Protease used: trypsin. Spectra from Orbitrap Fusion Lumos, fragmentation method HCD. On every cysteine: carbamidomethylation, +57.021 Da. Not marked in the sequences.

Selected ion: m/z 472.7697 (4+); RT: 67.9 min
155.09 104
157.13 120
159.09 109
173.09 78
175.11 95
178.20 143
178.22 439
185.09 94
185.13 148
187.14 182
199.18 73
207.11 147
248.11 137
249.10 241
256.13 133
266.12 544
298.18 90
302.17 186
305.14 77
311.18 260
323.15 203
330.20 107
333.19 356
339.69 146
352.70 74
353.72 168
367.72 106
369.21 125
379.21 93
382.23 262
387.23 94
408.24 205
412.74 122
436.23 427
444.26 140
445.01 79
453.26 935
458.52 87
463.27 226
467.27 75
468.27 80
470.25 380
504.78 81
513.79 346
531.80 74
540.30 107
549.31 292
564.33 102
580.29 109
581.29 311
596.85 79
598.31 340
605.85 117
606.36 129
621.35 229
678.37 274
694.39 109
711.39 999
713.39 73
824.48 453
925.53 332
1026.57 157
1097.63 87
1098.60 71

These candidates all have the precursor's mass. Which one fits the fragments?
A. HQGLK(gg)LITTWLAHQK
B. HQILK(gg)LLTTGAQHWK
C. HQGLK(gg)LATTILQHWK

The peptide is HQGLK(gg)LATTILQHWK (C).

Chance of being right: 0.99
Identified fragments: 333.19 -> y2 | 470.25 -> y3 | 598.31 -> y4 | 711.39 -> y5 | 824.48 -> y6 | 412.74 -> y6++ | 925.53 -> y7 | 463.27 -> y7++ | 1026.57 -> y8 | 513.79 -> y8++ | 549.31 -> y9++ | 605.85 -> y10++ | 266.12 -> b2 | 323.15 -> b3 | 436.23 -> b4 | 678.37 -> b5 | 339.69 -> b5++ | 581.29 -> y4-NH3 | 504.78 -> y8-H2O++ | 540.30 -> y9-H2O++ | 596.85 -> y10-H2O++ | 248.11 -> b2-H2O | 249.10 -> b2-NH3 | 305.14 -> b3-H2O | 387.23 -> b6-H2O++ | 408.24 -> a4 | 468.27 -> parent-H2O++++ | 157.13 -> int LA-CO | 173.09 -> int AT | 185.13 -> int LA | 379.21 -> int LQH | 159.09 -> imm. W